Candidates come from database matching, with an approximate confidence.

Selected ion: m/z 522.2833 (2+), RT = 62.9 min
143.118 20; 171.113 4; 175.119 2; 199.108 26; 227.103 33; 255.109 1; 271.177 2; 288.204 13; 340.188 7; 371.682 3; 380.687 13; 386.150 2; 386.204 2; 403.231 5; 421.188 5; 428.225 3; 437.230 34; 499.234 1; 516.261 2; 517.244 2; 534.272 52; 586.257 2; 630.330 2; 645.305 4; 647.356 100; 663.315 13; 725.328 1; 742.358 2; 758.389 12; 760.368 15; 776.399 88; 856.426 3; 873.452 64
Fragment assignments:
143.12 → a2
171.11 → b2
199.11 → internal-PE-CO
227.10 → internal-PE
271.18 → y2-NH3
288.20 → y2
340.19 → internal-PEI
386.20 → y3-NH3
403.23 → y3
428.23 → y7-H2O++
437.23 → y7++
516.26 → y4-H2O
517.24 → y4-NH3
534.27 → y4
586.26 → internal-PEIMD
630.33 → y5-NH3
647.36 → y5
742.36 → internal-PEIMDR
758.39 → y6-H2O
776.40 → y6
856.43 → y7-NH3
873.45 → y7
Top hit: AVPEIMDRI
Confidence: near certain, 99%
Runners-up: n/a
Modifications: none
Theoretical neutral mass: 1042.5481 Da
Error: +3.8 ppm
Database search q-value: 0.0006
Residues the ladder does not order: A1-V2, R8-I9

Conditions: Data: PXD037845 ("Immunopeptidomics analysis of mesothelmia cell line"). The specimen is from Homo sapiens. There was no protease digestion in this experiment. Recorded on Orbitrap Fusion.